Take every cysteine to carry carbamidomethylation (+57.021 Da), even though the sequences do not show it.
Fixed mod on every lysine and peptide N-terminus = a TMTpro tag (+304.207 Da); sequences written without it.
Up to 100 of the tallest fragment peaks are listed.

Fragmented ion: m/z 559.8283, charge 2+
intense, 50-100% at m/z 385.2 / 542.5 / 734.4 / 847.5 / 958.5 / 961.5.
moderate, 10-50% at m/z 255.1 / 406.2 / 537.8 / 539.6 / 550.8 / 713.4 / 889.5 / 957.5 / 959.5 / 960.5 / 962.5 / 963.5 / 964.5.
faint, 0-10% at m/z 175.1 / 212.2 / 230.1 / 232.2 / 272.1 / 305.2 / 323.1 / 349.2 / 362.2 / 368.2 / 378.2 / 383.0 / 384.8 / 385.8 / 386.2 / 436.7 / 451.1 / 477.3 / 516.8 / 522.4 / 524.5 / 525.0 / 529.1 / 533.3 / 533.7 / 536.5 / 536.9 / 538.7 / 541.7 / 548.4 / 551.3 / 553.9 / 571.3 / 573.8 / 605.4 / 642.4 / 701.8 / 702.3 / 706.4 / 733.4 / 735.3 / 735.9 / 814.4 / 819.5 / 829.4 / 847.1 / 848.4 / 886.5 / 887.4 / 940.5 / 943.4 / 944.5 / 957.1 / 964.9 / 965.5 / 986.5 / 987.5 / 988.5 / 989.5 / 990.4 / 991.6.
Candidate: TAAGELPR
ID confidence: 99%
Competing matches: n/a
Formula: C42[13C]7H84N12[15N]2O15
Calculated mass: 1117.6416 Da
Intensity explained: 36%
Backbone bonds with an ion: 7 of 7
Observed mass: 1117.642 Da
Explained peaks: 175.1 (y1); 255.1 (y2-NH3); 272.1 (y2); 368.2 (y3-NH3); 385.2 (y3); 406.2 (b1); 477.3 (b2); 548.4 (b3); 550.8 (precursor-H2O^2); 571.3 (y5); 605.4 (b4); 642.4 (y6); 706.4 (a5); 713.4 (y7); 734.4 (b5); 735.3 (b5 isotope); 847.5 (b6); 848.4 (b6 isotope); 944.5 (b7)

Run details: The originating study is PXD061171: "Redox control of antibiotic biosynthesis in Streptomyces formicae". Derived from Streptomyces formicae. For digestion, trypsin was used. These are CID spectra acquired on Orbitrap Eclipse. Fragments were measured at unit resolution, so match them within 0.5 m/z.